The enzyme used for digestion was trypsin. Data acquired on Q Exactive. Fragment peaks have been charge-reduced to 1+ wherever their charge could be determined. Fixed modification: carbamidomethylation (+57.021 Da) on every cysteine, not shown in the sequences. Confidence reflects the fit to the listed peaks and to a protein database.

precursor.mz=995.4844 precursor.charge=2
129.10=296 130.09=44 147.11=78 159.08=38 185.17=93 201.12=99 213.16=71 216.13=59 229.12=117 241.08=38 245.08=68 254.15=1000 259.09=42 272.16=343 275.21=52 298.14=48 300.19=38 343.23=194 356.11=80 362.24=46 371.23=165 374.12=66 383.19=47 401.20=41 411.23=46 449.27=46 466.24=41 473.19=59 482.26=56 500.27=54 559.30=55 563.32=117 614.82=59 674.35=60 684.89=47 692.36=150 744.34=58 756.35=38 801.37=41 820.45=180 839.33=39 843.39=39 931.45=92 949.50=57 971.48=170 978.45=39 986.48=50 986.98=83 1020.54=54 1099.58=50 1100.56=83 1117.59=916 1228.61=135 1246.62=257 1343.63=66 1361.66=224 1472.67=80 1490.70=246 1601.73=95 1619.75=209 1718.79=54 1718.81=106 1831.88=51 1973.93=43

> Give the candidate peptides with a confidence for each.
ASLVEEDEPAEKENSSKK
Certainty: 0.99
Could also be: none in contention

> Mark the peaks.
147.11: y1; 275.21: y2; 362.24: y3; 449.27: y4; 563.32: y5; 692.36: y6; 820.45: y7; 949.50: y8; 1020.54: y9; 1117.59: y10; 559.30: y10++; 1246.62: y11; 1361.66: y12; 1490.70: y13; 1619.75: y14; 1718.81: y15; 1831.88: y16; 159.08: b2; 272.16: b3; 371.23: b4; 500.27: b5; 744.34: b7; 129.10: y1-H2O; 130.09: y1-NH3; 674.35: y6-H2O; 1099.58: y10-H2O; 1100.56: y10-NH3; 1228.61: y11-H2O; 614.82: y11-H2O++; 1601.73: y14-H2O; 801.37: y14-H2O++; 254.15: b3-H2O; 482.26: b5-H2O; 343.23: a4; 986.48: p-H2O++; 986.98: p-NH3++; 185.17: LV-CO internal; 201.12: SL internal; 213.16: LV internal; 216.13: SK internal; 229.12: VE internal; 241.08: EE-H2O internal; 245.08: ED internal; 259.09: EE internal; 298.14: EPA internal; 300.19: SLV internal; 356.11: EED-H2O internal; 374.12: EED internal; 473.19: VEED internal

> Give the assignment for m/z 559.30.
The peak at m/z 559.30 comes from y10++, that is, the last 10 residues (PAEKENSSKK), charge 2+.